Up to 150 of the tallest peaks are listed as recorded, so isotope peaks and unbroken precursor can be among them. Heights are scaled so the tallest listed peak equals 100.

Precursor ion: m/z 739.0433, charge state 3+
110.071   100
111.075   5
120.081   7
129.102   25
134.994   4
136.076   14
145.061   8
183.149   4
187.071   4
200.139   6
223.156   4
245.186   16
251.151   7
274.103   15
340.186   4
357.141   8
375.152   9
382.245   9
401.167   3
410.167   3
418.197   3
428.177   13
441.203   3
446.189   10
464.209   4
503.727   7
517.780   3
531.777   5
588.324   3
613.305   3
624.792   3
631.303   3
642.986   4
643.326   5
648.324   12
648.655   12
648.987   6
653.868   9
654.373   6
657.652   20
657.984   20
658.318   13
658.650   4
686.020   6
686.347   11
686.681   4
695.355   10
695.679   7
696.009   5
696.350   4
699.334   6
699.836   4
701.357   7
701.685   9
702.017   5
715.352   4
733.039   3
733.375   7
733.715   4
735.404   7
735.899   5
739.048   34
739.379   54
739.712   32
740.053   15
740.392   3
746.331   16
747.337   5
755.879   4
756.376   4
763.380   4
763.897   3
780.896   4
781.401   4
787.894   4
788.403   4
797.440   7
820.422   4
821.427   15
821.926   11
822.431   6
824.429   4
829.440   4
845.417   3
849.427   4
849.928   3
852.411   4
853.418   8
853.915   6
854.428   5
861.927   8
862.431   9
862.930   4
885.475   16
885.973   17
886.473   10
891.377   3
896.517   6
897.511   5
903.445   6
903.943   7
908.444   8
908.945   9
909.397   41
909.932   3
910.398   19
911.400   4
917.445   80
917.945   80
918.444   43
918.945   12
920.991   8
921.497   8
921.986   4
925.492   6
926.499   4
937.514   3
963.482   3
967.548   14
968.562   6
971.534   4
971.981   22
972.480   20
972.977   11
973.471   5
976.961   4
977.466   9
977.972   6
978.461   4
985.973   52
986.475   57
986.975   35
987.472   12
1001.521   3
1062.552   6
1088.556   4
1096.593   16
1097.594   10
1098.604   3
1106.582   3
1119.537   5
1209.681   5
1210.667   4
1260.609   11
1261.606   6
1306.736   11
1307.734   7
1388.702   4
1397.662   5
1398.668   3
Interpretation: SGETAKGDYPLEAVRMQHLI
Probability: 99%
Chemical formula: C96H155N27O31S; Calculated monoisotopic mass: 2214.1103 Da; Share of listed intensity explained: 68%; Protein match: Pyruvate kinase PKM (PKM, P14618); Organism: Homo sapiens
Annotated peaks: 245.186 y2, 382.245 y3, 797.440 y6, 896.517 y7, 967.548 y8, 1096.593 y9, 1209.681 y10, 1306.736 y11, 653.868 y11++, 735.404 y12++, 821.427 y14++, 885.475 y15++, 920.991 y16++, 145.061 b2, 274.103 b3, 375.152 b4, 446.189 b5, 631.303 b7, 746.331 b8, 909.397 b9, 503.727 b10++, 1119.537 b11, 624.792 b12++, 787.894 b15++, 853.418 b16++, 917.445 b17++, 985.973 b18++, 357.141 b4-H2O, 428.177 b5-H2O, 891.377 b9-H2O, 908.444 b17-H2O++, 976.961 b18-H2O++, 977.466 b18-NH3++, 418.197 a5, 733.039 p-H2O+++, 733.375 p-NH3+++, 739.048 p+++, 187.071 int(GE), 200.139 int(AK), 223.156 int(HL-CO), 251.151 int(HL), 340.186 int(PLE), 110.071 H immonium, 136.076 Y immonium, 111.075 H immonium iso1, 654.373 y11++ iso1, 733.715 p-NH3+++ iso1, 735.899 y12++ iso1, 739.379 p+++ iso1, 739.712 p+++ iso2, 747.337 b8 iso1, 821.926 y14++ iso1, 822.431 y14++ iso2, 853.915 b16++ iso1, 885.973 y15++ iso1, 886.473 y15++ iso2, 908.945 b17-H2O++ iso1, 910.398 b9 iso1, 911.400 b9 iso2, 917.945 b17++ iso1, 918.444 b17++ iso2, 918.945 b17++ iso3, 921.497 y16++ iso1, 977.972 b18-NH3++ iso1, 986.475 b18++ iso1, 986.975 b18++ iso2, 987.472 b18++ iso3, 1097.594 y9 iso1, 1098.604 y9 iso2, 1307.734 y11 iso1

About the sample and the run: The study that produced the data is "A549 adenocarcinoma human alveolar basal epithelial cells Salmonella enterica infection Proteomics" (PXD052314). The study's record names Escherichia coli and Homo sapiens. The study asks whether proteasome-derived peptides act as antimicrobial defense peptides and how proteasome composition changes during bacterial infection. A549 lung epithelial cells were infected with Salmonella enterica for 1 or 4 hours in triplicate and analysed by whole-cell shotgun proteomics, peptidomics of proteasome-derived peptides (MAPP) and proteasome pull-down proteomics. Protease treatment was omitted before the peptides were measured. Setup: Orbitrap Exploris 480, HCD.